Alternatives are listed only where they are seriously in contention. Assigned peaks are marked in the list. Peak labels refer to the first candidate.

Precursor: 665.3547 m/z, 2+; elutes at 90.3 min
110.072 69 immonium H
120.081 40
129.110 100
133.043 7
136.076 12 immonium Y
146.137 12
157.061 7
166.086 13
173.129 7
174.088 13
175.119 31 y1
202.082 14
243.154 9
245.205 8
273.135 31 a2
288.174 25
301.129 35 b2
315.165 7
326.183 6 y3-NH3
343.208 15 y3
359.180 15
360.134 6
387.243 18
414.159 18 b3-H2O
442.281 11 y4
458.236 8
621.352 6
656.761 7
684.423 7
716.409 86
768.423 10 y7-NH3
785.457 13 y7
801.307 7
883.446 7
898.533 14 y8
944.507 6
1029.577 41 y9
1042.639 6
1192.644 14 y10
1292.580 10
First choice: HYMITLEVPAR
How sure: almost certain
Also possible: none close
Elemental formula: C60H96N16O16S | Calculated monoisotopic mass: 1328.6911 Da | Error: +2.8 ppm | Share of listed intensity explained: 41% | Backbone bonds with an ion: 7 of 10 | Protein: Mitochondrial chaperone BCS1 (BCS1L, Q9Y276) | Precursor neutral mass: 1328.695 Da

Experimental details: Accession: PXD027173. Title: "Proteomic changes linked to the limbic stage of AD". Organism: Homo sapiens. The sample: material: brain tissue, entorhinal cortex; clinical group: Alzheimer's disease (Braak stage III-IV); extract: NAS-d3 chemical acetylation, unenriched peptides (global proteome and acetylome). Cleaved with trypsin. Note that the data were acquired on Q Exactive HF with HCD fragmentation.